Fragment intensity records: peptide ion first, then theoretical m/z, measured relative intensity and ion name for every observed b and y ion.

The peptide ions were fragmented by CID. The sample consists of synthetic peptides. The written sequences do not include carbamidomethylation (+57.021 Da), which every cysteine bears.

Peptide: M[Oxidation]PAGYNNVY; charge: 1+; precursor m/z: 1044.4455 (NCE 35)
```
863.372 = 100 = b(8)
800.357 = 16 = y(7)
764.303 = 15 = b(7)
729.320 = 13 = y(6)
536.217 = 10 = b(5)
650.260 = 10 = b(6)
897.410 = 5 = y(8)
672.299 = 2 = y(5)
509.235 = 2 = y(4)
316.133 = 1 = b(3)
373.154 = 1 = b(4)
395.193 = 1 = y(3)
```

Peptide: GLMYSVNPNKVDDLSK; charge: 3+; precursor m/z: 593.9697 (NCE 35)
```
805.398 = 100 = y(14)++
739.878 = 99 = y(13)++
658.346 = 43 = y(12)++
614.830 = 14 = y(11)++
565.296 = 7 = y(10)++
577.283 = 6 = y(5)
508.275 = 6 = y(9)++
302.153 = 5 = b(3)
552.249 = 5 = b(5)
552.779 = 5 = b(10)++
465.217 = 3 = b(4)
676.351 = 3 = y(6)
651.317 = 2 = b(6)
765.360 = 2 = b(7)
804.446 = 1 = y(7)
171.113 = 1 = b(2)
347.229 = 1 = y(3)
817.398 = 1 = b(15)++
462.256 = 1 = y(4)
459.748 = 1 = y(8)++
659.827 = 1 = b(12)++
402.727 = 1 = y(7)++
602.313 = 1 = b(11)++
717.340 = 1 = b(13)++
1015.542 = 1 = y(9)
289.145 = 1 = y(5)++
1104.551 = 1 = b(10)
234.145 = 1 = y(2)
773.882 = 1 = b(14)++
976.456 = 1 = b(9)
862.413 = 1 = b(8)
918.489 = 1 = y(8)
338.679 = 1 = y(6)++
1228.653 = 1 = y(11)
174.118 = 1 = y(3)++
```

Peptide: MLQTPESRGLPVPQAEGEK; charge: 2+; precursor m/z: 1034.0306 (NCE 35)
```
1309.693 = 100 = b(12)
758.368 = 72 = y(7)
1113.572 = 39 = b(10)
954.489 = 29 = y(9)
1593.823 = 14 = y(15)
1734.884 = 8 = b(16)
1367.728 = 8 = y(13)
797.415 = 8 = y(15)++
533.257 = 7 = y(5)
968.510 = 6 = y(18)++
911.968 = 6 = y(17)++
1534.805 = 6 = b(14)
943.467 = 6 = b(8)
1605.842 = 5 = b(15)
1000.488 = 5 = b(9)
333.177 = 5 = y(3)
847.939 = 4 = y(16)++
1124.595 = 4 = y(11)
960.978 = 3 = b(18)++
462.219 = 3 = y(4)
857.436 = 3 = y(8)
474.238 = 3 = b(4)
684.367 = 3 = y(13)++
1694.871 = 2 = y(16)
661.315 = 2 = y(6)
534.290 = 2 = y(10)++
867.946 = 2 = b(16)++
1791.906 = 2 = b(17)
748.889 = 2 = y(14)++
1067.573 = 2 = y(10)
571.291 = 1 = b(5)
700.333 = 1 = b(6)
1280.696 = 1 = y(12)
640.852 = 1 = y(12)++
373.190 = 1 = b(3)
1920.948 = 1 = b(18)
787.365 = 1 = b(7)
1210.625 = 1 = b(11)
1406.746 = 1 = b(13)
1496.770 = 1 = y(14)
896.457 = 1 = b(17)++
803.424 = 1 = b(15)++
655.350 = 1 = b(12)++
557.290 = 1 = b(10)++
767.906 = 1 = b(14)++
1822.929 = 1 = y(17)
```